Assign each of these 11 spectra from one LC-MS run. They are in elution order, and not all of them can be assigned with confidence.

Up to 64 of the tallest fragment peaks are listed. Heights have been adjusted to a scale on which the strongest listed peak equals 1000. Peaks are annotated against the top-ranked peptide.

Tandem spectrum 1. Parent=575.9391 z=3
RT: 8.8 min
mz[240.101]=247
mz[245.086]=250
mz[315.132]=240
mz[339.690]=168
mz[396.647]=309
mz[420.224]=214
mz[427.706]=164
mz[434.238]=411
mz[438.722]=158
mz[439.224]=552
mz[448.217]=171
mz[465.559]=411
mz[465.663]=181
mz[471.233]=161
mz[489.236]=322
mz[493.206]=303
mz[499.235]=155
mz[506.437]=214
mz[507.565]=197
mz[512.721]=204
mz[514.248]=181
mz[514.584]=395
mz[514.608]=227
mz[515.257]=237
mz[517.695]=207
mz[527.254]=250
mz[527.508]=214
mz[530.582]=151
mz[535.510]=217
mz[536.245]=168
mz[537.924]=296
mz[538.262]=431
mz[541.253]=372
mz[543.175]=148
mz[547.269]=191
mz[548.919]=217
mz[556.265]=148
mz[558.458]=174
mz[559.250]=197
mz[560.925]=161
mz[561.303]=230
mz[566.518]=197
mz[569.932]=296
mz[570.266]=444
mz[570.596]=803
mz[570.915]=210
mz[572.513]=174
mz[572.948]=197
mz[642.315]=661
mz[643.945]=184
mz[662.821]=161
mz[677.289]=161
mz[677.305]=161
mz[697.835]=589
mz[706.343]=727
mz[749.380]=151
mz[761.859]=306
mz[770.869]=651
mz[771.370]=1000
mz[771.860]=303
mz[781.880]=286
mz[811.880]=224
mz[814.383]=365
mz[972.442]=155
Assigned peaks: none
Best match: none found

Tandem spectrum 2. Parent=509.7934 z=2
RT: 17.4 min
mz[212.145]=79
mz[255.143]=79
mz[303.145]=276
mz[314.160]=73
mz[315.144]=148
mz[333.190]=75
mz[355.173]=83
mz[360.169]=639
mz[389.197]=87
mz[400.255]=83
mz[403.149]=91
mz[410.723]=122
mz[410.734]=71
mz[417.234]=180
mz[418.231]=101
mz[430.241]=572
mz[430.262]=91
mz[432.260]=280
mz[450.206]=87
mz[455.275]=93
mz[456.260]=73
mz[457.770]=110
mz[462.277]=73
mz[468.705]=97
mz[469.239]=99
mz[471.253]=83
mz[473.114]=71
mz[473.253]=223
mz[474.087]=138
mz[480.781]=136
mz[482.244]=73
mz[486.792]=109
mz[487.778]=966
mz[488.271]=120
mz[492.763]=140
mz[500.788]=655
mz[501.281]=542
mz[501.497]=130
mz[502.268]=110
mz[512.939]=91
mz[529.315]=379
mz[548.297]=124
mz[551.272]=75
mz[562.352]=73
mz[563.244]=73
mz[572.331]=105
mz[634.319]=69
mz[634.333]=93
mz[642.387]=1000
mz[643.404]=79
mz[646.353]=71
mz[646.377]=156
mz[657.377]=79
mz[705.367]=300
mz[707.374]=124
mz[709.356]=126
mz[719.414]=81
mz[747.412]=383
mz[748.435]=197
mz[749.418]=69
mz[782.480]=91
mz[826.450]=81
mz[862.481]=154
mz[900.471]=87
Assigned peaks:
y4: 430.241
y5 +V: 529.315
y6 +L: 642.387
b5: 646.377
b6 +T: 747.412
y2-17: 255.143
b2-17: 360.169
b3-17: 473.253
b7-18: 826.450
a3: 462.277
precursor-18^2: 500.788
precursor-17^2: 501.281
Best match: [Carbamidomethyl]-YRLVGTPR
Certainty: moderate, 70%
Not ruled out: none

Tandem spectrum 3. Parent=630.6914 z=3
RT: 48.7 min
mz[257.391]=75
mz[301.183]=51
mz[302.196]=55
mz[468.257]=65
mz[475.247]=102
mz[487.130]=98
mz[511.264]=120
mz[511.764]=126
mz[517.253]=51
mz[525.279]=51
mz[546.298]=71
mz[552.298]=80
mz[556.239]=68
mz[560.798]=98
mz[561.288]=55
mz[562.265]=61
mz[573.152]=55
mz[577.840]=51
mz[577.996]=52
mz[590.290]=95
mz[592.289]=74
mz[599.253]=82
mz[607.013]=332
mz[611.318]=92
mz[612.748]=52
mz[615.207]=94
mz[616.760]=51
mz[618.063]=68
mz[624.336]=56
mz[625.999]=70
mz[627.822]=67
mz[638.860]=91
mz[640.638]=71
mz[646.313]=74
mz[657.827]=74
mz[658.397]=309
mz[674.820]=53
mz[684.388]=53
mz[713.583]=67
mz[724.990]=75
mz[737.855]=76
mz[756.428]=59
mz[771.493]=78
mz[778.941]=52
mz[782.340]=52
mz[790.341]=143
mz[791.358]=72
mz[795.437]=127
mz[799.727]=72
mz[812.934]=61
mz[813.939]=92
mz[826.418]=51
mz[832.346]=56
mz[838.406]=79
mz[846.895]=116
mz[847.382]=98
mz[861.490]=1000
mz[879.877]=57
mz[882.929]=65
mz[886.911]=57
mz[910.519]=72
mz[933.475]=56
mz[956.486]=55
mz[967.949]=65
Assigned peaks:
y3 +PGK: 301.183
y6 +PLF: 658.397
y15^2: 684.388
y18^2 +PTR: 861.490
y19^3 +P: 607.013
b11: 933.475
b17^2: 795.437
Best match: APPTRPGAGAGSVLPLFPGK
Certainty: very low, 30%
Not ruled out: none

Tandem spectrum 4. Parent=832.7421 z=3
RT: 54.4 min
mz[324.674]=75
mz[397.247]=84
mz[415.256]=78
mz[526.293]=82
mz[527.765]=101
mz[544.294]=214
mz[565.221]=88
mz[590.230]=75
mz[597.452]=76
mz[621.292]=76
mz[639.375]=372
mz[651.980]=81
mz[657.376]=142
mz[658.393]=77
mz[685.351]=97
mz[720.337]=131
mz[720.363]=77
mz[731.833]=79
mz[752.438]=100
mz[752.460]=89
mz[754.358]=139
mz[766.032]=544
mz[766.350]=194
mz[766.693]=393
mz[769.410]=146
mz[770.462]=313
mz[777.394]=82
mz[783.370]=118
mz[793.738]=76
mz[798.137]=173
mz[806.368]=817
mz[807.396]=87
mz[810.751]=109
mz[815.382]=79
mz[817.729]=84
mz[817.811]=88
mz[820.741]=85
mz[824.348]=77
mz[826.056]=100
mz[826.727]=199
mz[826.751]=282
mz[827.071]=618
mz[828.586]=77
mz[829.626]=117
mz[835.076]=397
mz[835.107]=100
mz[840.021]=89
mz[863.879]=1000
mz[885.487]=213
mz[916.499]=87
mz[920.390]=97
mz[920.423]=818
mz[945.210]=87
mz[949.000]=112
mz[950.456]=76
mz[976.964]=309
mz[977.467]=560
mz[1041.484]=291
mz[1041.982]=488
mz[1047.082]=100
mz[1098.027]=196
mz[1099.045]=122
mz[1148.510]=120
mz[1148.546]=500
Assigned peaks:
y9^2: 527.765
y14^2: 720.337
y16^2 +N[Deamidated]G: 806.368
y17^2 +D: 863.879
y18^2 +L: 920.423
y19^2 +L: 976.964
y20^2 +E: 1041.484
y21^2 +L: 1098.027
y22^2 +T: 1148.546
y22^3: 766.032
b4: 415.256
b5 +E: 544.294
b6 +L: 657.376
b7 +L: 770.462
b8 +D: 885.487
b4-18: 397.247
b5-18: 526.293
b6-18: 639.375
b7-18: 752.460
precursor-18^3: 826.727
precursor-17^3: 827.071
y19^2+i: 977.467
y20^2+i: 1041.982
Best match: TVTLELLDN[Deamidated]GAGADATKDDGIYSR
Certainty: moderate, 75%
Not ruled out: none

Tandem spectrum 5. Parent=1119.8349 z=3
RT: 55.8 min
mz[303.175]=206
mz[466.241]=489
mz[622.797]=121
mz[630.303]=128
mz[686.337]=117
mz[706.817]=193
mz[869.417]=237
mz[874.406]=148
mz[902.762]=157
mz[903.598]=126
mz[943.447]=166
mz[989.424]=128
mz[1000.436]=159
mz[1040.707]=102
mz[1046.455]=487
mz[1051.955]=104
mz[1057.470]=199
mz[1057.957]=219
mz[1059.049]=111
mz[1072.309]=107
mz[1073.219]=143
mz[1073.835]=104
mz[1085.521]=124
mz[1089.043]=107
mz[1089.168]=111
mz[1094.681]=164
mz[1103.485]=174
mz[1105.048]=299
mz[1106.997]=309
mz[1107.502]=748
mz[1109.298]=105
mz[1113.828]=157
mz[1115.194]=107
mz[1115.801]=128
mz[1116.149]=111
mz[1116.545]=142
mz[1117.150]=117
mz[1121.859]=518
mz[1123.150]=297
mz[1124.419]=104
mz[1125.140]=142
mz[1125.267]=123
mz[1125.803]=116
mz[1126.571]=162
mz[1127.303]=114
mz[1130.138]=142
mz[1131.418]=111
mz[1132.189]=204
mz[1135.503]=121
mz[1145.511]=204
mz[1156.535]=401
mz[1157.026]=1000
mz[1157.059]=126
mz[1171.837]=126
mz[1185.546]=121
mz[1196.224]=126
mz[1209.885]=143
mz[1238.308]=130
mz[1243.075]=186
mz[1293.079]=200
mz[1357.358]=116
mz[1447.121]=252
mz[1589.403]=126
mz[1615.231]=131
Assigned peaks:
y2 +QR: 303.175
y3 +Y: 466.241
y5 +GY: 686.337
y7 +TS: 874.406
y8 +D: 989.424
y9 +G: 1046.455
y10 +V: 1145.511
y11^2 +V: 622.797
b18^2: 1057.470
b19^2 +V: 1106.997
b20^2 +V: 1156.535
b23^2 +GDT: 1293.079
b15-17^2: 869.417
precursor-18^3: 1113.828
b19^2+i: 1107.502
b20^2+i: 1157.026
Best match: RAIEQVYEEEYGSSLEDDVVGDTSGYYQR
Certainty: high, 90%
Not ruled out: none
Mass error: -3.8 ppm
Bond coverage: 9 of 28
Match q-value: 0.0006
Residues whose order the peaks leave open: R1-D18, G25-Y26, Q28-R29

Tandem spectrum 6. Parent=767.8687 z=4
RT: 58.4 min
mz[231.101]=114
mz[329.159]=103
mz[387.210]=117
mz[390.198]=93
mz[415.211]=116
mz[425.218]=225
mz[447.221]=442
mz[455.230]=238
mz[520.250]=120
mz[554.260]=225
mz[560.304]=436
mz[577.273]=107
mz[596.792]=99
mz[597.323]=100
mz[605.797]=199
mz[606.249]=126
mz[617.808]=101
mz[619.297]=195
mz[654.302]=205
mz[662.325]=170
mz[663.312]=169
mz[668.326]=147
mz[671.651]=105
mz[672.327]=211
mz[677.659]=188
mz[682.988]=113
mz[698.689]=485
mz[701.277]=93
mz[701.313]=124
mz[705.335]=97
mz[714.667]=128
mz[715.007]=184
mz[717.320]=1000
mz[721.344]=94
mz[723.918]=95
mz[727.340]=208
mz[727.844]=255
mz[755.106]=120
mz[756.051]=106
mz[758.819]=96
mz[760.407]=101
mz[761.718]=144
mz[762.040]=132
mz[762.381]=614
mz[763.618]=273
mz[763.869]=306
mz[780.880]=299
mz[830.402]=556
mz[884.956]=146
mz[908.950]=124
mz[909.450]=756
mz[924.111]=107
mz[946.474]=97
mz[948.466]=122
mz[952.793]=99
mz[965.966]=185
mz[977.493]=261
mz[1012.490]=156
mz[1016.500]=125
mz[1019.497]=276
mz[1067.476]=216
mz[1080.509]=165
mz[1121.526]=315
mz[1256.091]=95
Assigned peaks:
y3 +NEK: 390.198
y4 +G: 447.221
y5 +L: 560.304
y6 +W[Oxidation]: 762.381
y7 +F: 909.450
y7^2: 455.230
b5: 705.335
b8 +KEG: 1019.497
b13^2: 780.880
b18^3: 677.659
b19^2 +E: 1080.509
y9-18: 1121.526
y18-18^2: 1016.500
precursor-17^4: 763.618
precursor-17^4+i: 763.869
Best match: NWIQYKEGFGHLSPTGNTEFW[Oxidation]LGNEK
Certainty: low, 40%
Not ruled out: none

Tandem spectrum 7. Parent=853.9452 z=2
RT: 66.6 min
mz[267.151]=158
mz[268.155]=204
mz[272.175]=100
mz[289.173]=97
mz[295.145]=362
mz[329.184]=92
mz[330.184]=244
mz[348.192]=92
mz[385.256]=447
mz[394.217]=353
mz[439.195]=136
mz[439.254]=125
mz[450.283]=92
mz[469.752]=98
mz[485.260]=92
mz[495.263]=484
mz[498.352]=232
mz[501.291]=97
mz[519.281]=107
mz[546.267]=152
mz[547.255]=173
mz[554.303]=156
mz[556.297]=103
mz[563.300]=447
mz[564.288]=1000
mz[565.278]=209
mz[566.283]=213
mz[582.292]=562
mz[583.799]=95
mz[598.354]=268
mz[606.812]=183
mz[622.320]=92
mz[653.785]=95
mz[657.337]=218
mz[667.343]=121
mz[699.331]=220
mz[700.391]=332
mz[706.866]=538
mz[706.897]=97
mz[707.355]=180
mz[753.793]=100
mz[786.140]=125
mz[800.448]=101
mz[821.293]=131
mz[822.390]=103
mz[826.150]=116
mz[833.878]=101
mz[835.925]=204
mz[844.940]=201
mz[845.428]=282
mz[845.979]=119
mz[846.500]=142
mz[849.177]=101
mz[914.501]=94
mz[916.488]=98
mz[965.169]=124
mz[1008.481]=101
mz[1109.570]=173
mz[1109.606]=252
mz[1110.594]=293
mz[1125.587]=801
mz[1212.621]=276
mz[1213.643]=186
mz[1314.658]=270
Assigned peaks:
y2 +PR: 272.175
y3 +I: 385.256
y6 +SDI: 700.391
y8 +N[Deamidated]V: 914.501
y10 +PN: 1125.587
y10^2: 563.300
y11 +S: 1212.621
y11^2: 606.812
y12^2 +T: 657.337
y13^2 +V: 706.866
b2 +FF: 295.145
b3 +V: 394.217
b4 +T: 495.263
b5 +S: 582.292
y10-18^2: 554.303
b5-18: 564.288
a2: 267.151
precursor-18^2: 844.940
precursor-17^2: 845.428
internal FVT: 348.192
internal DIIP: 439.254
Best match: FFVTSPNN[Deamidated]VSDIIPR
Certainty: moderate, 65%
Not ruled out: FFVTSPN[Deamidated]NVSDIIPR (very low, 5%)
The fragments leave the site open.

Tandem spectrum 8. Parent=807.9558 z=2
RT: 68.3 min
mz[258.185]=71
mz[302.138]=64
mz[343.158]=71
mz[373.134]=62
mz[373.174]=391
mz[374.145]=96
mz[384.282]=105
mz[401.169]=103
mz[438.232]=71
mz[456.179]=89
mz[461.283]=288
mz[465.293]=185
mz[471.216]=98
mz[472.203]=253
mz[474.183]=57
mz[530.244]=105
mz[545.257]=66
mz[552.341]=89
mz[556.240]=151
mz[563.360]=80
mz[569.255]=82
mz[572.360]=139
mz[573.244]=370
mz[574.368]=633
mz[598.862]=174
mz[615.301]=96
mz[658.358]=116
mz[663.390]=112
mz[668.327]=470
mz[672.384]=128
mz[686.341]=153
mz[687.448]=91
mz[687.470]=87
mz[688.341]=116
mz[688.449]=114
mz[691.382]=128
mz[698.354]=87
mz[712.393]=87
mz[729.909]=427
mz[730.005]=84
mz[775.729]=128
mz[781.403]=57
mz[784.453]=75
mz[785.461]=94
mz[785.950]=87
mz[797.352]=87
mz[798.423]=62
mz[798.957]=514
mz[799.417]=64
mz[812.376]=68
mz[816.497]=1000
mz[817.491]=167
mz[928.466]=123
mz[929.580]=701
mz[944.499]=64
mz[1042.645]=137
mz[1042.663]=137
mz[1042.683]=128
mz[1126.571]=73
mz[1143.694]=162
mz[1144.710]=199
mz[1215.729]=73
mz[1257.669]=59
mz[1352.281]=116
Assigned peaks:
y3 +TK[Carbamidomethyl]R: 461.283
y4 +L: 574.368
y5 +I: 687.448
y6 +E: 816.497
y7 +I: 929.580
y7^2: 465.293
y8 +I: 1042.663
y9 +T: 1143.694
y9^2: 572.360
y12^2 +DEA: 729.909
b4: 401.169
b5 +A: 472.203
b6 +T: 573.244
b7 +I: 686.341
b8 +I: 799.417
b9 +E: 928.466
y9-18^2: 563.360
y10-18^2: 598.862
y11-18^2: 663.390
b7-18: 668.327
b8-18: 781.403
b13-17^2: 712.393
a4: 373.174
a6: 545.257
precursor-18^2: 798.957
Best match: GVDEATIIEILTK[Carbamidomethyl]R
Certainty: moderate, 70%
Not ruled out: none

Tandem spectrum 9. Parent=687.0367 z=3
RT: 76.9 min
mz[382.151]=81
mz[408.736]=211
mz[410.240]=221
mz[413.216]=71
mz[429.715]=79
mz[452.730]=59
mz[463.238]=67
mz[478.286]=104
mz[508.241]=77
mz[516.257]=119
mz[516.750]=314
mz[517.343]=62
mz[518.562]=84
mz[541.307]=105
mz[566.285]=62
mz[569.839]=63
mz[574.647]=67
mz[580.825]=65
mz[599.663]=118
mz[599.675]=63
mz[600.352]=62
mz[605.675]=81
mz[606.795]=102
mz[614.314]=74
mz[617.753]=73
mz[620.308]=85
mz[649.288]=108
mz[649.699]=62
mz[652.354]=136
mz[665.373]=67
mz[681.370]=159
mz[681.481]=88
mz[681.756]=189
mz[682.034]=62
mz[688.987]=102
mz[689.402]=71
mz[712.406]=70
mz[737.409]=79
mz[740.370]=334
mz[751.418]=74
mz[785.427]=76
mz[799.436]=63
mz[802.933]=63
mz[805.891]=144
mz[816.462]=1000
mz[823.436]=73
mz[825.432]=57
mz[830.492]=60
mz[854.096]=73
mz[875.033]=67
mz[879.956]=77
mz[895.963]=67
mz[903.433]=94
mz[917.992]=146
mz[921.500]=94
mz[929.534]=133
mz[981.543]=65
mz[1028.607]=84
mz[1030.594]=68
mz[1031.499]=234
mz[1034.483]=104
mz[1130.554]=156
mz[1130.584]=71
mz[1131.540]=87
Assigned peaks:
y4: 517.343
y6 +PW[Oxidation]: 816.462
y6^2: 408.736
y7 +L: 929.534
y8 +V: 1028.607
y13^2: 830.492
y14^3 +H: 599.675
b6: 740.370
b7 +Y: 903.433
b8 +Q: 1031.499
b8^2: 516.257
b9 +V: 1130.554
y6-17: 799.436
y9-18^2: 569.839
b3-18: 382.151
precursor-17^3: 681.370
internal LPW[Oxidation]: 413.216
Best match: DFHINLYQVLPW[Oxidation]LKEK
Certainty: very low, 35%
Not ruled out: none

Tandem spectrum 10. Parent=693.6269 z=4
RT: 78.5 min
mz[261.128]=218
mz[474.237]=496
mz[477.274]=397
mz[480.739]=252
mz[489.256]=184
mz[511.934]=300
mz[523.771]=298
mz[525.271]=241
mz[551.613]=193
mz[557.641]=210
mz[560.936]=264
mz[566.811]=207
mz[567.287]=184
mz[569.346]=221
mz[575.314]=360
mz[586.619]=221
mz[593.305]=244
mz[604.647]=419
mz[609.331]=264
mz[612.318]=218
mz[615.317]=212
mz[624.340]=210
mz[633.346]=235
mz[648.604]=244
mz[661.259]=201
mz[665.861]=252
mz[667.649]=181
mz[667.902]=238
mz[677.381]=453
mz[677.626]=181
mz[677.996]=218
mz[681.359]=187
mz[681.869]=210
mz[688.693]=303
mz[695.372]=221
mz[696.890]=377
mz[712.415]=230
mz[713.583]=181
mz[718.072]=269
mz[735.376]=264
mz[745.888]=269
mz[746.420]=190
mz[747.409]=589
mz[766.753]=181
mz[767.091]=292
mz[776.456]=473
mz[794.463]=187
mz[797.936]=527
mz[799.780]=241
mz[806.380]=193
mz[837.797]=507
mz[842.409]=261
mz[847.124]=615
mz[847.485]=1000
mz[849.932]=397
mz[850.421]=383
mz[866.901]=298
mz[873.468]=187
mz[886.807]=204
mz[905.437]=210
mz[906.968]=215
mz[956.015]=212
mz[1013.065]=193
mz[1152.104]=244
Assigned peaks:
y4: 477.274
y6 +SL: 677.381
y7 +V: 776.456
y8 +A: 847.485
y12^2: 696.890
y13^2 +T: 747.409
y14^2 +T: 797.936
y20^3: 766.753
y21^3 +V: 799.780
y22^3 +N: 837.797
y23^3 +M[Oxidation]: 886.807
b2 +LM[Oxidation]: 261.128
b4 +NV: 474.237
b8^2: 489.256
b14^2: 849.932
b8-17^2: 480.739
b9-18^2: 523.771
b12-18^2: 681.359
precursor-64^4: 677.626
y20^3+i: 767.091
Best match: LM[Oxidation]NVFLKDSITTW[Trp->Kynurenin]EILAVSLSDKK
Certainty: high, 85%
Not ruled out: none
Mass error: -1.5 ppm
Bond coverage: 13 of 23
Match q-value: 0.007
Residues whose order the peaks leave open: F5-D8, S9-I10, W13-E14, S19-L20, S21-K24

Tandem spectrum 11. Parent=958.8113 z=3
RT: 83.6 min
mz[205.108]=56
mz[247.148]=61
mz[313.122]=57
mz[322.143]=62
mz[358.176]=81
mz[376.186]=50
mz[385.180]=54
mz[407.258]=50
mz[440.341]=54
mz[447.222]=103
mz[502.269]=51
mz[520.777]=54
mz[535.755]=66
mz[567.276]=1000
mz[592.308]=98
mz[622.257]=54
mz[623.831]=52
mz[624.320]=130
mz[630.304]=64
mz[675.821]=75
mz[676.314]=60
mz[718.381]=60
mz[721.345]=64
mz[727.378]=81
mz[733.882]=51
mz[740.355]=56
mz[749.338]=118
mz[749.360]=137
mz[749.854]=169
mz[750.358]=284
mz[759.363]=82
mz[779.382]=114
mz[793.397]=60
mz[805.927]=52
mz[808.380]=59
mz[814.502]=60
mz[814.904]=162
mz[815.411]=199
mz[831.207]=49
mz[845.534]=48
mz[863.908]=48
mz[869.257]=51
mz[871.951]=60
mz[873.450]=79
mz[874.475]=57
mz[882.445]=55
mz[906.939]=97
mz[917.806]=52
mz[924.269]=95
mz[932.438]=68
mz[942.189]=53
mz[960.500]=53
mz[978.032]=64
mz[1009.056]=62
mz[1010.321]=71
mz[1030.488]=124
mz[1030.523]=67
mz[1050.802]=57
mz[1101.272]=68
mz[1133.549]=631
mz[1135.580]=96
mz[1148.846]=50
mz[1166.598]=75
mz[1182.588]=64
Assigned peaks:
y5: 592.308
y6 +E: 721.345
y7 +S: 808.380
y10 +PDI: 1133.549
y10^2: 567.276
b3 +EVF: 376.186
b4 +A: 447.222
b10: 1166.598
b3-18: 358.176
b8-18: 873.450
Best match: EVFAPFSIFQDSFLIPDISEPGTW[Trp->Kynurenin]K
Certainty: very low, 30%
Not ruled out: none

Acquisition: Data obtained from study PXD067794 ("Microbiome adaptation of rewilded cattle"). The sample was taken from Bos taurus. The study examines the gut microbiome of a herd of rewilded cattle foraging on forest plants, grasses and seaweeds, using metagenomics, metaproteomics and plant DNA sequencing. Faecal samples from one collection period were analysed by metaproteomics to see which forages are digested and how microbial functions look. The sample: material: feces; setting: rewilded free-ranging herd, forest and coastal foraging; extract: microbial cell protein, in-gel tryptic digest. The protease here was trypsin. Instrument = timsTOF Pro.